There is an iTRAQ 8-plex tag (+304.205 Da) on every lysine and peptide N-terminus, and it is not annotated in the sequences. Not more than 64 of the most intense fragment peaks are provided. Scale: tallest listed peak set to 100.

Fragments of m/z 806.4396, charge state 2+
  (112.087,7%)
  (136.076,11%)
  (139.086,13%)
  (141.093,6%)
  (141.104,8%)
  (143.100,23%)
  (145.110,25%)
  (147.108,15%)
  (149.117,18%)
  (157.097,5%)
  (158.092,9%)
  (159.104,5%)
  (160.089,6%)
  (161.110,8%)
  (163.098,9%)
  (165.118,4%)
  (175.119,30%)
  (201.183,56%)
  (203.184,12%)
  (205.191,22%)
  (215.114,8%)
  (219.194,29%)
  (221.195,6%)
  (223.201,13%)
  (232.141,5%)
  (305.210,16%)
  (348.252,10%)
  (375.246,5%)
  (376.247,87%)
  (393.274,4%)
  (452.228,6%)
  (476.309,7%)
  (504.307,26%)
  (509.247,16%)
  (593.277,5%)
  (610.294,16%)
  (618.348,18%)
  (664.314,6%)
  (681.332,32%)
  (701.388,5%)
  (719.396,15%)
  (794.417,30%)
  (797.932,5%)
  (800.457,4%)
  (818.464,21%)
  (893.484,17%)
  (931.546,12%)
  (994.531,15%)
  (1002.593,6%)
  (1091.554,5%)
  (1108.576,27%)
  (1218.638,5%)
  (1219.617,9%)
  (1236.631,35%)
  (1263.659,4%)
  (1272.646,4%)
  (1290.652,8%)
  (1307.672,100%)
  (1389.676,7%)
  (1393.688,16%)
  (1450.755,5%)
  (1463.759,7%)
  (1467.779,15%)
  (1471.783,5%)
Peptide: AQNTVIATGGYGR (prob. 99%)
PTMs: only the fixed ones; Monoisotopic mass: 1610.8683 Da; Mass error: -2.3 ppm; Cleavages seen: 11 of 12; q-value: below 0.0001; Protein: Succinate dehydrogenase [ubiquinone] flavoprotein subunit, mitochondrial (A0A3Q1G2I6); Location: 248-260; Taxon: Acanthochromis polyacanthus; Precursor neutral mass: 1610.865 Da; Stretches of unproven order: G10-Y11
Assignments: 175.119 y1+ | 232.141 y2+ | 452.228 y4+ | 509.247 y5+ | 610.294 y6+ | 681.332 y7+ | 794.417 y8+ | 893.484 y9+ | 994.531 y10+ | 1108.576 y11+ | 1236.631 y12+ | 376.247 b1+ | 504.307 b2+ | 618.348 b3+ | 719.396 b4+ | 818.464 b5+ | 931.546 b6+ | 1002.593 b7+ | 158.092 y1-NH3+ | 215.114 y2-NH3+ | 664.314 y7-NH3+ | 1091.554 y11-NH3+ | 1218.638 y12-H2O+ | 1219.617 y12-NH3+ | 701.388 b4-H2O+ | 800.457 b5-H2O+ | 348.252 a1+ | 476.309 a2+ | 797.932 p-NH3++ | 112.087 imm(R-NH3) | 136.076 imm(Y)

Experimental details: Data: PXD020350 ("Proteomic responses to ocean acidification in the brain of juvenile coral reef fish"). Sample organism: Acanthochromis polyacanthus. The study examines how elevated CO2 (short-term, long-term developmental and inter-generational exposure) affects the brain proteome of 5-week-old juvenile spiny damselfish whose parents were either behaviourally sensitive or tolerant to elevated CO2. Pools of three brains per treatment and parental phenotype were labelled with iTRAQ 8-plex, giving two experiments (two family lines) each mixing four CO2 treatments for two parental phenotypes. Recorded for this sample: material: whole brain; time: juvenile, 5 weeks old; extract: protein, tryptic peptides, SCX fractionated; mixed channels: control and elevated CO2 (short-term, long-term, inter-generational) for sensitive and tolerant parental phenotypes. Digested with trypsin. Instrument: Q Exactive HF.